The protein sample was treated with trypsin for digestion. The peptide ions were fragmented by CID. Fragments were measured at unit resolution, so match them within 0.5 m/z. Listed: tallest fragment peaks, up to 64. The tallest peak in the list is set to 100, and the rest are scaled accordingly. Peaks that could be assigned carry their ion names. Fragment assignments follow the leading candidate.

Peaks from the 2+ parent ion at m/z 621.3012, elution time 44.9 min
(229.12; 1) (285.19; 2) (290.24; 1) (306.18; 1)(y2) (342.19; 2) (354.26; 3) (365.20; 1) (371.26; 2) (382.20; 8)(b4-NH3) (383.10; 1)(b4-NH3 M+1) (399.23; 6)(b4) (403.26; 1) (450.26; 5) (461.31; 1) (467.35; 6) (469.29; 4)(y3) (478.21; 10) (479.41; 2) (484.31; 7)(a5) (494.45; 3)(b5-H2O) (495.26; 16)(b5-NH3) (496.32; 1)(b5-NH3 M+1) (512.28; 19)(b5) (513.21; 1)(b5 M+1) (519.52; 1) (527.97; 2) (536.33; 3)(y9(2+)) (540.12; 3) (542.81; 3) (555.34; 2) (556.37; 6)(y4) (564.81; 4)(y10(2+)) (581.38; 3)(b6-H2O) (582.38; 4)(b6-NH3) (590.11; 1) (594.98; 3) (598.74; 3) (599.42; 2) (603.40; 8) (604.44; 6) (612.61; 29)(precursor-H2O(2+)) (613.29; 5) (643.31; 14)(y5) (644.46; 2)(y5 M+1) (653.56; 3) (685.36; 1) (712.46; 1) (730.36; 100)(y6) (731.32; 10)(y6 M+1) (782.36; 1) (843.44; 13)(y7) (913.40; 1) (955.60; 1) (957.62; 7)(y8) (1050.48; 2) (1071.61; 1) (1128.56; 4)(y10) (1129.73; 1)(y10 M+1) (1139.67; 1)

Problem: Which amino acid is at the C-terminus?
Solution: That is arginine (R).

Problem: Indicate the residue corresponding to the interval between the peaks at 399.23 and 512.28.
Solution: The distance between the peaks is 113.05, which fits the residue mass of leucine or isoleucine (L/I), 113.08.

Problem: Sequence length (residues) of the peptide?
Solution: The peptide is 11 residues long.

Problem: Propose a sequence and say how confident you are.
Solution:
  IGNNISSSYMR: 99%

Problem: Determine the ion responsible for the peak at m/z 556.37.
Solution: The peak at m/z 556.37 belongs to y4, i.e. the last 4 residues (SYMR), charge 1+.

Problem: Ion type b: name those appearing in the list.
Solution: b4 and b5.

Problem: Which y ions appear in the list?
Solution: y2, y3, y4, y5, y6, y7, y8, y9 and y10.